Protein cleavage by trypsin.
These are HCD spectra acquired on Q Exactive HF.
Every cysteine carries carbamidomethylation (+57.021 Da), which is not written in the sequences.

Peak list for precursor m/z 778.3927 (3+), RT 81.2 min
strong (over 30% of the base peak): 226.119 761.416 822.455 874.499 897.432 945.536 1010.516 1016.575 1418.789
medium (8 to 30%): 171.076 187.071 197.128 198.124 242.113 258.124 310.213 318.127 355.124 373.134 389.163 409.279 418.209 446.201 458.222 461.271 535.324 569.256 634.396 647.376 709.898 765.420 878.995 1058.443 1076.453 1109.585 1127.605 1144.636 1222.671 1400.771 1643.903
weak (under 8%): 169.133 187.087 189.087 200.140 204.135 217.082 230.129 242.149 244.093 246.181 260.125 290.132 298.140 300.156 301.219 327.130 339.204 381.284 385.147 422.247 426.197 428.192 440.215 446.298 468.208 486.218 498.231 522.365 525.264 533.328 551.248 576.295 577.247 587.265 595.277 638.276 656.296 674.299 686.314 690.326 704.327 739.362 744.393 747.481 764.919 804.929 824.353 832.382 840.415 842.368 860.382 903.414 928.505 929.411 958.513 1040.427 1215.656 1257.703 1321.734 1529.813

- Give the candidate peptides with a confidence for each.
  1) EGGEITSWSELQAALNNSSIVK (confidence 0.99)

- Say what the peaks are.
  * 246.181 = y2
* 446.298 = y4
* 533.328 = y5
* 647.376 = y6
* 761.416 = y7
* 874.499 = y8
* 945.536 = y9
* 1016.575 = y10
* 1144.636 = y11
* 187.071 = b2
* 244.093 = b3
* 373.134 = b4
* 486.218 = b5
* 587.265 = b6
* 674.299 = b7
* 860.382 = b8
* 1076.453 = b10
* 744.393 = y7-NH3
* 928.505 = y9-NH3
* 1127.605 = y11-NH3
* 355.124 = b4-H2O
* 468.208 = b5-H2O
* 569.256 = b6-H2O
* 842.368 = b8-H2O
* 1058.443 = b10-H2O
* 458.222 = a5
* 832.382 = a8
* 300.156 = int(GEI)
Another precursor seems to contribute: STAWMLPQPVLVIGTYDKEGK [z=3] - b2 189.087, y2 204.135, b3 260.125, b4 446.201, y4 461.271, y5 576.295, b5 577.247, b6 690.326, y6 739.362, y7 840.415, y8 897.432, y9 1010.516, y10 1109.585, y11 1222.671, y12 1321.734, y13 1418.789, y15 1643.903